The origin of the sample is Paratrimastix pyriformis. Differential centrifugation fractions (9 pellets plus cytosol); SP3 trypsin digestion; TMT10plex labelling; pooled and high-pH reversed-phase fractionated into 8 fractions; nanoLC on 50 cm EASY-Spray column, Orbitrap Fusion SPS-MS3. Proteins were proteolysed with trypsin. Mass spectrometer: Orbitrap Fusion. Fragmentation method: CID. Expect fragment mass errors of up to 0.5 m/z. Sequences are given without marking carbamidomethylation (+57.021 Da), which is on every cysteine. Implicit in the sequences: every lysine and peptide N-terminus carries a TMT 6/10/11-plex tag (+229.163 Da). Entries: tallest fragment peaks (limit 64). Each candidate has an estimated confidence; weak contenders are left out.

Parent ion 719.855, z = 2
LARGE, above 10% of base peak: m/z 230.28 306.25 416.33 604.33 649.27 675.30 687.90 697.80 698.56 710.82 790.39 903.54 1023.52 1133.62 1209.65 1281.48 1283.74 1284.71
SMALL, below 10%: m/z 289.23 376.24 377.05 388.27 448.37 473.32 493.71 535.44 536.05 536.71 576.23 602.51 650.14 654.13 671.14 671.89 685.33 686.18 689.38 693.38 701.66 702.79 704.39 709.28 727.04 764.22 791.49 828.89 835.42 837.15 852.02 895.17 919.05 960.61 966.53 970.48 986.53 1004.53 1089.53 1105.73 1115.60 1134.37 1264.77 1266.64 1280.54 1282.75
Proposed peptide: WGMADLTEMR
Chance of being right: 99%
Modifications: only the fixed ones | Formula: C59[13C]4H100N15[15N]O18S2 | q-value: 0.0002 | Source protein: E3 ubiquitin-protein ligase (PAPYR_3188, A0ABQ8UN07) | Residues: 1184-1193 | Taxon: Paratrimastix pyriformis
Annotated peaks:
306.25,y2
649.27,y5
835.42,y7
966.53,y8
1023.52,y9
416.33,b1
473.32,b2
604.33,b3
675.30,b4
790.39,b5
903.54,b6
1004.53,b7
1133.62,b8
1264.77,b9
289.23,y2-NH3
986.53,b7-H2O
1115.60,b8-H2O
388.27,a1
710.82,prec-H2O 2+
650.14,y5 isotope
791.49,b5 isotope